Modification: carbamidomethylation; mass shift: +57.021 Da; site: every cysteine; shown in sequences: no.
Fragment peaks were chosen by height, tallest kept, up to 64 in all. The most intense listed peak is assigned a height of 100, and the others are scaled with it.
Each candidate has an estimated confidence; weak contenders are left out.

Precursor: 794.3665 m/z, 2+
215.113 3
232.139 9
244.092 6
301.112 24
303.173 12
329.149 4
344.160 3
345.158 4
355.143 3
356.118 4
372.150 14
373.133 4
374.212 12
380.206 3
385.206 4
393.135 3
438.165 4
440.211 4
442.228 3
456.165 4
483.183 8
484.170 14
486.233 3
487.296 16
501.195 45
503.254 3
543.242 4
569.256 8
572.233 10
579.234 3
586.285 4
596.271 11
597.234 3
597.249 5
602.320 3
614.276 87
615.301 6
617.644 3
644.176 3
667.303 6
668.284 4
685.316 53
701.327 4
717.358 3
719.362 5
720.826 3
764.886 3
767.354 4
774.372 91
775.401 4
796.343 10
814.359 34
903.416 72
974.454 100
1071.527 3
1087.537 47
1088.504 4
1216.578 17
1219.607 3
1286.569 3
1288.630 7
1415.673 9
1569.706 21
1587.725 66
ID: GDQAEIAEGDDIAAGR - near certain, 99%
Modifications: none
Calculated monoisotopic mass: 1586.7172 Da
Intensity explained: 85%
Cleavages seen: 13 of 15
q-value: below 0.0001
Source protein: Anthranilate synthase component 1 (trpE, A0A0H3C9J6)
Measured neutral mass: 1586.718 Da
Order not fixed by the main ion series: G1-D2, G15-R16
Ions assigned: y2-17 = 215.11; y2 = 232.14; internal-DQ = 244.09; b3 = 301.11; y3 = 303.17; b4 = 372.15; internal-AEGD = 373.13; y4 = 374.21; internal-AEIA = 385.21; internal-QAEI = 442.23; b5-18 = 483.18; b5-17 = 484.17; y5 = 487.30; b5 = 501.20; a6 = 586.29; b6-18 = 596.27; b6-17 = 597.25; y6 = 602.32; b6 = 614.28; b7-18 = 667.30; b7-17 = 668.28; b7 = 685.32; y7 = 717.36; y8 = 774.37; b8-18 = 796.34; b8 = 814.36; y9 = 903.42; y10 = 974.45; y11 = 1087.54; y12 = 1216.58; y14 = 1415.67; parent = 1587.73

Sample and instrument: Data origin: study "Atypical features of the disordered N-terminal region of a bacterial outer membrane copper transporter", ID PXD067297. Sample organism: Caulobacter vibrioides NA1000. Peptides were produced with trypsin as the protease. Instrument: timsTOF Pro.